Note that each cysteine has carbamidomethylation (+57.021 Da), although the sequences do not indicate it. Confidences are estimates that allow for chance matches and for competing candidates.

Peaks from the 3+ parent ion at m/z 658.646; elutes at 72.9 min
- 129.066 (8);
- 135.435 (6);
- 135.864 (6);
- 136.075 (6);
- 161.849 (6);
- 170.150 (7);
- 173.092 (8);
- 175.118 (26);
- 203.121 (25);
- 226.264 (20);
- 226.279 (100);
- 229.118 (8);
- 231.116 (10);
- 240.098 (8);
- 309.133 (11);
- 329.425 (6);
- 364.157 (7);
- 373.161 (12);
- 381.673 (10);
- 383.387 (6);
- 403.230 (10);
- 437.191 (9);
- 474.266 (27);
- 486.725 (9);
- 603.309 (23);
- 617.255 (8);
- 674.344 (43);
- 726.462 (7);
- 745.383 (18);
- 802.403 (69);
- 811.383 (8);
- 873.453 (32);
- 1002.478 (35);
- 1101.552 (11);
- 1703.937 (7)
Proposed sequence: MVEEQQQVEAGAAEALDR
Match probability: 0.99
Other possibilities: none
Mods: none
Molecular formula: C80H132N24O32S
Calculated monoisotopic mass: 1972.9160 Da
Cleavages seen: 11 of 17
From protein: Kinesin motor domain-containing protein (CHLRE_13g588600v5, A0A2K3D0X3)
Residues: 1248-1265
Organism: Chlamydomonas reinhardtii
Order not fixed by the main ion series: M1-V2, E3-Q5, E9-A10, L16-D17
Marked peaks:
129.066 → AG internal
175.118 → y1
203.121 → a2
229.118 → VE internal
231.116 → b2
403.230 → y3
474.266 → y4
603.309 → y5
617.255 → b5
674.344 → y6
745.383 → y7
802.403 → y8
1002.478 → y10
1101.552 → y11

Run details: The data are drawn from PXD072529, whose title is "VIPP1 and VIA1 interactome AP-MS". The study covers Synechocystis sp. PCC 6803 and Chlamydomonas reinhardtii. The study identifies interaction partners of the chloroplast protein VIA1 and the thylakoid remodelling factor VIPP1, using FLAG and anti-VIPP1 co-immunoprecipitation with mass spectrometry in Chlamydomonas reinhardtii under standard and high light, in wild type and via1 backgrounds, with bead-only or untagged controls. A FLAG IP of a tagged VIA1 ortholog in Synechocystis sp. PCC 6803 tests conservation. Experimental condition: extract: co-immunoprecipitation eluate, in-gel trypsin digest. Digestion was done with trypsin. Fragmentation method: HCD.